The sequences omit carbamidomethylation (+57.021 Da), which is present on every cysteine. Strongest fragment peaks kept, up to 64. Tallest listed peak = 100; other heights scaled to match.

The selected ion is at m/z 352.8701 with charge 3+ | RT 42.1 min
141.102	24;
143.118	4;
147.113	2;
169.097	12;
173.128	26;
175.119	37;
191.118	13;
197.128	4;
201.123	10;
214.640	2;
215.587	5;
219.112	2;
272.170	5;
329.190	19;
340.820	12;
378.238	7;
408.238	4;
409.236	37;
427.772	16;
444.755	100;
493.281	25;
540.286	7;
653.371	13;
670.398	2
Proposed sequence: APAFLERPR - 99%
Mods: none | Molecular formula: C48H77N15O12 | Mass error: +0.8 ppm | Matched intensity: 77% | Cleavages seen: 7 of 8 | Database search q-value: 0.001 | Order taken from the database: L5-E6
Explained peaks: a2 at 141.102; b2 at 169.097; y1 at 175.119; int AF-CO at 191.118; y3 2+ at 214.640; int AF at 219.112; y2 at 272.170; y8 3+ at 329.190; y6 2+ at 409.236; y7 2+ at 444.755; y8 2+ at 493.281; y4-NH3 at 540.286; y5-NH3 at 653.371; y5 at 670.398

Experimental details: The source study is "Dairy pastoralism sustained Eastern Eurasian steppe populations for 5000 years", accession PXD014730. Ancient dental calculus from individuals at archaeological sites in the Eastern Eurasian steppe was analysed by shotgun proteomics to detect dietary milk proteins. The aim was to date the onset of ruminant and horse dairying across about 5000 years. Enzyme used for proteolysis: trypsin. Data acquired on Q Exactive.